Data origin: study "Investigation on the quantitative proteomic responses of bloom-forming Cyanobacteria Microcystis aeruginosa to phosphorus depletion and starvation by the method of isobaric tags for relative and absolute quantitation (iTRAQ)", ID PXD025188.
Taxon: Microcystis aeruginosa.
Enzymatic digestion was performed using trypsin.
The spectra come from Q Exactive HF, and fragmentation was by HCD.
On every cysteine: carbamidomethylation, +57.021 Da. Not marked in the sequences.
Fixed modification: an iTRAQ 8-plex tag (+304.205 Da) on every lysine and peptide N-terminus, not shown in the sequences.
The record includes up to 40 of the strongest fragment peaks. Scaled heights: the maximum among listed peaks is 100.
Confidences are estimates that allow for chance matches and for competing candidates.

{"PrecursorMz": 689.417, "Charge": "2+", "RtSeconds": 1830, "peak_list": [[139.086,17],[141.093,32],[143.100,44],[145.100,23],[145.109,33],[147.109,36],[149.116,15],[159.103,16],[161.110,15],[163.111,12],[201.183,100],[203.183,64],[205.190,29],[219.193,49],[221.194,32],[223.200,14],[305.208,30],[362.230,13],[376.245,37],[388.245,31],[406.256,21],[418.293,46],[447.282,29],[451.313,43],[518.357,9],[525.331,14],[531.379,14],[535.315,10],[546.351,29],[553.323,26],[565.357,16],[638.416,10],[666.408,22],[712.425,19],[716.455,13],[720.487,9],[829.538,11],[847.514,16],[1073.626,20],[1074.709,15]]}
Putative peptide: TFIFGGK
P(correct): 98%
Modified residues: only the fixed ones | Molecular formula: C52[13C]14H104N14[15N]2O15 | Intensity explained: 20% | Backbone bonds with an ion: 5 of 6 | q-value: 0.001 | Observed mass: 1376.819 Da | Order taken from the database: none
Labelled peaks: 451.313: y1; 305.208: intact tag; 553.323: b2; 666.408: b3; 406.256: b1; 712.425: y4; 565.357: y3; 525.331: a2; 638.416: a3; 535.315: b2-H2O